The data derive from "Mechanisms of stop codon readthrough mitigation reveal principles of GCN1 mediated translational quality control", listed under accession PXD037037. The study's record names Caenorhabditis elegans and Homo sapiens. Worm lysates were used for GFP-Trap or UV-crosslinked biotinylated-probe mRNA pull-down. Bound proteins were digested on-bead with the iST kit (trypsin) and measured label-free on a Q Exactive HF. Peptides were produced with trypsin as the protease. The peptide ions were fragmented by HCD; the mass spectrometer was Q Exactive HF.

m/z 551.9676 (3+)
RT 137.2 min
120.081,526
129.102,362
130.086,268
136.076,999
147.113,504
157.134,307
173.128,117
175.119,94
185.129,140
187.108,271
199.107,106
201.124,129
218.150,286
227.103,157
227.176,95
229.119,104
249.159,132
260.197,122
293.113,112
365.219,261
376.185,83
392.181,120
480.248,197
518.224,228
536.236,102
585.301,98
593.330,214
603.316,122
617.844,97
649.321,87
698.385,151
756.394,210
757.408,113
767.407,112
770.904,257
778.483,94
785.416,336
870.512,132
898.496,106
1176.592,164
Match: IAERLDSLYLDFAK
Confidence: almost certain
Other candidates: -
Molecular formula: C76H120N18O23
Monoisotopic mass: 1652.8774 Da
Mass error: +2.2 ppm
Explained intensity: 70%
Cleavages seen: 10 of 13
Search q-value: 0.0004
From protein: Alpha-actinin, sarcomeric (atn-1, Q23158)
Residues: 534-547
Organism: Caenorhabditis elegans
Fragment assignments:
136.076: Imm-Y
120.081: Imm-F
147.113: y1
129.102: y1-18
785.416: b7
157.134: a2
218.150: y2
130.086: y1-17
365.219: y3
770.904: y13^2+
593.330: y5
756.394: y6
480.248: y4
698.385: b6
185.129: b2
201.124: y2-17
392.181: YLD internal
767.407: b7-18
898.496: b8
229.119: LD internal
376.185: LDF internal